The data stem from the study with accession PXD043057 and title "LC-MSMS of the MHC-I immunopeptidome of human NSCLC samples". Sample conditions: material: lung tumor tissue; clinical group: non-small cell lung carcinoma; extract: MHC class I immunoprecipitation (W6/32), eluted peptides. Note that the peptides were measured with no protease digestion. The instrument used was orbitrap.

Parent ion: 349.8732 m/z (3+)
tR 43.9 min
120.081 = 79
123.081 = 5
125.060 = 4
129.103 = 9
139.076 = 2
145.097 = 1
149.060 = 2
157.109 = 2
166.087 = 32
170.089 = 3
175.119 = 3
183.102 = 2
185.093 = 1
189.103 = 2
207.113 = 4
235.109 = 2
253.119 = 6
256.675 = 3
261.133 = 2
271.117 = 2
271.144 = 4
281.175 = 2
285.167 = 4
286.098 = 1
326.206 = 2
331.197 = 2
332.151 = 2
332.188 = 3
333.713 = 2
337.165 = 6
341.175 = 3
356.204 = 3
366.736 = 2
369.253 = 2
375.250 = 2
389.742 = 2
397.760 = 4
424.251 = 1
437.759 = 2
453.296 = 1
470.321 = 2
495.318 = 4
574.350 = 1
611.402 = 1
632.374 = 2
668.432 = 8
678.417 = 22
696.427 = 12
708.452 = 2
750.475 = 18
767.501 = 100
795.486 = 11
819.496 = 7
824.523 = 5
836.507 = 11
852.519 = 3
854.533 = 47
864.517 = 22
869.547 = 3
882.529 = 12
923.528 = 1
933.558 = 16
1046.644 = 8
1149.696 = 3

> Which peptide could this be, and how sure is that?
RAKRPSVSF (prob. 99%)

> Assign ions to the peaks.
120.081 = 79 immonium F
123.081 = 5 unassigned
125.060 = 4 unassigned
129.103 = 9 unassigned
139.076 = 2 unassigned
145.097 = 1 unassigned
149.060 = 2 unassigned
157.109 = 2 unassigned
166.087 = 32 y1
170.089 = 3 unassigned
175.119 = 3 unassigned
183.102 = 2 unassigned
185.093 = 1 unassigned
189.103 = 2 unassigned
207.113 = 4 unassigned
235.109 = 2 y2-18
253.119 = 6 y2
256.675 = 3 b4^2
261.133 = 2 unassigned
271.117 = 2 unassigned
271.144 = 4 unassigned
281.175 = 2 unassigned
285.167 = 4 unassigned
286.098 = 1 unassigned
326.206 = 2 unassigned
331.197 = 2 unassigned
332.151 = 2 unassigned
332.188 = 3 unassigned
333.713 = 2 unassigned
337.165 = 6 unassigned
341.175 = 3 unassigned
356.204 = 3 unassigned
366.736 = 2 unassigned
369.253 = 2 unassigned
375.250 = 2 unassigned
389.742 = 2 b7-17^2
397.760 = 4 unassigned
424.251 = 1 unassigned
437.759 = 2 unassigned
453.296 = 1 int. AKRP
470.321 = 2 unassigned
495.318 = 4 b4-17
574.350 = 1 unassigned
611.402 = 1 unassigned
632.374 = 2 unassigned
668.432 = 8 a6
678.417 = 22 b6-18
696.427 = 12 b6
708.452 = 2 unassigned
750.475 = 18 unassigned
767.501 = 100 unassigned
795.486 = 11 unassigned
819.496 = 7 unassigned
824.523 = 5 unassigned
836.507 = 11 unassigned
852.519 = 3 unassigned
854.533 = 47 a8
864.517 = 22 b8-18
869.547 = 3 unassigned
882.529 = 12 b8
923.528 = 1 unassigned
933.558 = 16 unassigned
1046.644 = 8 unassigned
1149.696 = 3 unassigned

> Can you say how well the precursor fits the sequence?
Referenced to the computed m/z of 349.8734, the error is -0.7 ppm.

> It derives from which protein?
Scavenger receptor class F member 1 (SCARF1, Q14162), residues 584 to 592.

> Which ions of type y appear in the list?
y1 and y2.

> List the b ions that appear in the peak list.
b4, b6 and b8.